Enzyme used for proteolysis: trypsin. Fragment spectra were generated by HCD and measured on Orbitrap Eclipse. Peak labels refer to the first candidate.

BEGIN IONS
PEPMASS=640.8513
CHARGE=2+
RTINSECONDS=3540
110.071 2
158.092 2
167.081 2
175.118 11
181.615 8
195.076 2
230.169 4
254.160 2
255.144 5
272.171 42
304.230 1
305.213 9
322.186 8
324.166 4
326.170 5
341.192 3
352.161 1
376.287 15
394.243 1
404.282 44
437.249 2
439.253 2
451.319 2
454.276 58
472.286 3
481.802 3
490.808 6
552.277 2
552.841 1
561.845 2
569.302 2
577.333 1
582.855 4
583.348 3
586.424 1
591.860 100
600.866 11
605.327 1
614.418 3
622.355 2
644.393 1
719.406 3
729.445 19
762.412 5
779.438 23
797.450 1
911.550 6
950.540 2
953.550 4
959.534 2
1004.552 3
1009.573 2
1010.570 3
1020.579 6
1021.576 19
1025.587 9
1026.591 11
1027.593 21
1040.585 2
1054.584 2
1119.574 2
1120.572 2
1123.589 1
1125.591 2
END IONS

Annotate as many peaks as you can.
- 175.12: y1
- 272.17: y2
- 404.28: b1
- 614.42: b3
- 729.45: b4
- 158.09: y1-17
- 254.16: y2-18
- 255.14: y2-17
- 341.19: y3-98
- 454.28: y4-98
- 569.30: y5-98
- 779.44: y7-98
- 911.55: b6-98
- 376.29: a1
- 586.42: a3
- 591.86: prec-98^2
- 326.17: int. PLD
- 439.25: int. PLDL
- 305.21: cleaved tag

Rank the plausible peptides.
[TMTpro]-VPLDLS[Phospho]PR - confident

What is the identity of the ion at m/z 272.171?
Peak at m/z 272.171, assigned y2: the last 2 residues (PR), charge 1+.

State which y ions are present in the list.
y1 and y2.

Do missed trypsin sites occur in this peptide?
None.